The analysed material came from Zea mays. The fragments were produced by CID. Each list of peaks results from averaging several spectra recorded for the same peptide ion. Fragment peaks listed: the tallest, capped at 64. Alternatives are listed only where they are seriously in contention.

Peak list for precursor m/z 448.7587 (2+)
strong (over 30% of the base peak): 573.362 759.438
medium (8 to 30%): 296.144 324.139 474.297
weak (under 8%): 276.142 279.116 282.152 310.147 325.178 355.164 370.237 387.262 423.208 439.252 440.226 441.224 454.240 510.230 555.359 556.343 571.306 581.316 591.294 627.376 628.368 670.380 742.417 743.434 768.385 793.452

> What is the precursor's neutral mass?
Computed: 895.503 Da. Method: (m/z − 1.00728) × 2.

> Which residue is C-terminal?
R = arginine.

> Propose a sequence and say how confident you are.
HWVSVLR (98%)

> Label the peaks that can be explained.
296.144 a2
324.139 b2
370.237 y3-NH3
387.262 y3
423.208 b3
474.297 y4
510.230 b4
555.359 y5-H2O
556.343 y5-NH3
573.362 y5
591.294 b5-H2O
742.417 y6-NH3
743.434 y6-NH3 iso1
759.438 y6

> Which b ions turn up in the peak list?
b2, b3 and b4.

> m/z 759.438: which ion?
m/z: 759.438 | Ion: y6 | Description: the last 6 residues (WVSVLR), charge 1+

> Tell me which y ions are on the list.
y3, y4, y5 and y6.